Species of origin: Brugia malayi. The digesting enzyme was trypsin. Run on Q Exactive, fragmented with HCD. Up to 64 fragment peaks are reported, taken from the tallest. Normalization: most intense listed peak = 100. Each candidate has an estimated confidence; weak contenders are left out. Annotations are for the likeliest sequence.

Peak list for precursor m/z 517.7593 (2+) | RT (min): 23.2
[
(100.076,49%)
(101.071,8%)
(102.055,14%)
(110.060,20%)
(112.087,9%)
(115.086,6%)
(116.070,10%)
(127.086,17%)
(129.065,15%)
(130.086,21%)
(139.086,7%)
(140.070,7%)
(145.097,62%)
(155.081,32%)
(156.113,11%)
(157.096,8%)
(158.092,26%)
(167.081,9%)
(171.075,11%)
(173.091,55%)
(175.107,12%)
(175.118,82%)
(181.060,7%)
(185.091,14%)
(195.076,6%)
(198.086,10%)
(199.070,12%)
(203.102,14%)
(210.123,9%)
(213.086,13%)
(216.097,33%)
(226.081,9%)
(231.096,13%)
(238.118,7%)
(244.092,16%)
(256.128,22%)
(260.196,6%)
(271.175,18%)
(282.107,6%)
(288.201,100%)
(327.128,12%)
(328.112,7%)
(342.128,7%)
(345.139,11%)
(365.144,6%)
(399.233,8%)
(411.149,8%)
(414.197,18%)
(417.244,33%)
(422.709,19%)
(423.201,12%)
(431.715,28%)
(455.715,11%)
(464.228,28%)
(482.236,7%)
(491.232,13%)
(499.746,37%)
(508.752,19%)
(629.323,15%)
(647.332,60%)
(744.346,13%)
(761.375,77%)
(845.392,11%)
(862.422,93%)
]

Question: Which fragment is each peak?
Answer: y(1) +R (175.118), y(2) +L (288.201), y(3) +E (417.244), y(5) +ET (647.332), y(6) +N (761.375), y(7) +T (862.422), y(7)++ (431.715), y(8)++ +T (482.236), b(2) +AT (173.091), y(1)-NH3 (158.092), y(2)-NH3 (271.175), y(3)-H2O (399.233), y(5)-H2O (629.323), y(6)-NH3 (744.346), y(7)-NH3 (845.392), y(7)-H2O++ (422.709), y(7)-NH3++ (423.201), b(2)-H2O (155.081), b(3)-H2O (256.128), a(2) (145.097), precursor-H2O++ (508.752), int. TT-CO (175.107), int. TT-H2O (185.091), int. TN-H2O (198.086), int. TT (203.102), int. ET-H2O (213.086), int. TN (216.097), int. NE-H2O (226.081), int. ET (231.096), int. NE (244.092), int. TNE-H2O (327.128), int. TNE (345.139), imm. E (102.055), imm. R-NH3 (112.087)

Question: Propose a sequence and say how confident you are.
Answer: ATTNETELR (0.99)